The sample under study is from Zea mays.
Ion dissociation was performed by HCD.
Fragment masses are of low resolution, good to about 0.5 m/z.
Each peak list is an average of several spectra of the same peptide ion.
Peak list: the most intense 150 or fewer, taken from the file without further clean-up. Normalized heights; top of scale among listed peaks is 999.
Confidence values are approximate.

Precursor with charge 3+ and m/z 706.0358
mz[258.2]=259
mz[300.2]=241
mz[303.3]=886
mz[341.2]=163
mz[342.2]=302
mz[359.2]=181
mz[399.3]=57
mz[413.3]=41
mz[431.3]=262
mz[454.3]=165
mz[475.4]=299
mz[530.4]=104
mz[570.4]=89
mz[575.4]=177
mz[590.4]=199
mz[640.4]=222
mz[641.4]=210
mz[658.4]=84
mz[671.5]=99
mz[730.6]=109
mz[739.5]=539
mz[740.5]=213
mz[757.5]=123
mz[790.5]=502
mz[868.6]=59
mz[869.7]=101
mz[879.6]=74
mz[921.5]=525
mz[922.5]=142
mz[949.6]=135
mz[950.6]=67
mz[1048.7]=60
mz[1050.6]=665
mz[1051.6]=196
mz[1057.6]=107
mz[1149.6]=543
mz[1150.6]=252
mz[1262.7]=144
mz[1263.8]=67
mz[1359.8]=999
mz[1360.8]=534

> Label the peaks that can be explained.
1359.8 -> y12; 303.3 -> y2; 1050.6 -> y9; 1149.6 -> y10; 739.5 -> b6-18; 1360.8 -> y12+i; 921.5 -> y8; 790.5 -> y7; 342.2 -> b3-17; 475.4 -> y4; 1150.6 -> y10+i; 640.4 -> b5-18; 590.4 -> y5; 1051.6 -> y9+i; 359.2 -> b3; 575.4 -> y10^2; 454.3 -> b4-18 or y12^3; 341.2 -> b3-18; 1262.7 -> y11; 922.5 -> y8+i; 949.6 -> b8-18; 757.5 -> b6; 671.5 -> y12-18^2; 658.4 -> b5; 879.6 -> y15^2; 1263.8 -> y11+i; 1048.7 -> b9-18

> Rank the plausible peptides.
QVMLWVPIVEMSLDGDKR, 99%

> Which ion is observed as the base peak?
m/z 1359.8: y12, the last 12 residues (PIVEMSLDGDKR), charge 1+.

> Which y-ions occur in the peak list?
y2, y4, y5, y7, y8, y9, y10, y11, y12 and y15.